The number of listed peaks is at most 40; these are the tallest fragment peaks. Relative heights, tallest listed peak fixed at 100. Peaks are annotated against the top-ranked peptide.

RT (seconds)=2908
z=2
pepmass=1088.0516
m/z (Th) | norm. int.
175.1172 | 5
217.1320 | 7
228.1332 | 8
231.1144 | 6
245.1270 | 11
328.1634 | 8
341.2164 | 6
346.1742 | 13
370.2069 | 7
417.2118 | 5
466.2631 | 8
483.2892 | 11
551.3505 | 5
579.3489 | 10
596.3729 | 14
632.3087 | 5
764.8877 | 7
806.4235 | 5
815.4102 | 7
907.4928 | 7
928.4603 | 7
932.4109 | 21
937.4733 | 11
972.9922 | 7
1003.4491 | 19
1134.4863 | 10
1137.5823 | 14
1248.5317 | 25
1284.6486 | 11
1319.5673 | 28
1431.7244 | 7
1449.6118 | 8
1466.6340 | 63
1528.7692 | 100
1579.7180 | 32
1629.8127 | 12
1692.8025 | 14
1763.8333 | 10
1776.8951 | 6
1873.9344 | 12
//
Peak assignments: 175.12 -> y1+, 228.13 -> b2+, 341.22 -> b3+, 370.21 -> int(NLAA), 466.26 -> b5-NH3+, 483.29 -> b5+, 579.35 -> b6-NH3+, 596.37 -> b6+, 632.31 -> y5+, 932.41 -> y8+, 1003.45 -> y9+, 1134.49 -> y10+, 1248.53 -> y11+, 1319.57 -> y12+, 1449.61 -> y13-NH3+, 1466.63 -> y13+, 1579.72 -> y14+, 1692.80 -> y15+, 1763.83 -> y16+
First choice: LNLAALIFANMAGNENTQNR
Est. probability: 99%
Not ruled out: none close
PTMs: none | Formula: C92H151N29O30S | Calculated mass: 2174.0902 Da | Precursor error: -0.7 ppm

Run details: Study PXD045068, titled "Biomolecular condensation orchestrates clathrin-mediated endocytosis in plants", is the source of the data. The sample was sourced from Arabidopsis thaliana. Sample conditions: strain: PSB-D; material: cell suspension culture. The digestion used trypsin. Acquisition was done on Q Exactive.